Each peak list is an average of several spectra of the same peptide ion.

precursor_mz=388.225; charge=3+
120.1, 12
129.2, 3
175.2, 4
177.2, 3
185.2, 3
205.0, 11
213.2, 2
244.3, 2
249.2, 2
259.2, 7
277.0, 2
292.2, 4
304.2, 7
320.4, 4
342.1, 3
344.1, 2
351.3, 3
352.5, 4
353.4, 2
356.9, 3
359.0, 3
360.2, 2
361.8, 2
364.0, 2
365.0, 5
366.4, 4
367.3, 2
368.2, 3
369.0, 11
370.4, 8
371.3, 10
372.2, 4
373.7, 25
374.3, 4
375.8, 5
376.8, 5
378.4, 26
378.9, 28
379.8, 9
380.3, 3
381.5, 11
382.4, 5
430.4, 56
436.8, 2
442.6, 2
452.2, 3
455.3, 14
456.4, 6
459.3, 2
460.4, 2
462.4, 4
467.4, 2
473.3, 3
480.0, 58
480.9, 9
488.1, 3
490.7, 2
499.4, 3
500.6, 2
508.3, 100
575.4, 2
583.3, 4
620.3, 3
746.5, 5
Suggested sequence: FGVIYKPNPK (confident, 99%)
Theoretical neutral mass: 1161.6546 Da | Intensity explained: 56% | Source protein: Protein sip5 (sip5, O74775) | Residues: 217-226 | Taxon: Schizosaccharomyces pombe | Stretches of unproven order: P7-N8, P9-K10
Ions assigned: 508.3 is y9 2+, 480.0 is y8 2+, 430.4 is y7 2+, 373.7 is y6 2+, 455.3 is y4, 120.1 is F immonium, 205.0 is b2, 304.2 is b3, 456.4 is y4 isotope, 746.5 is y6, 292.2 is y5 2+, 583.3 is y5, 177.2 is a2, 244.3 is y2

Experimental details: Material from Schizosaccharomyces pombe was analysed. Which fragmentation method? CID. Low-resolution MS/MS; allow 0.5 m/z on fragment masses.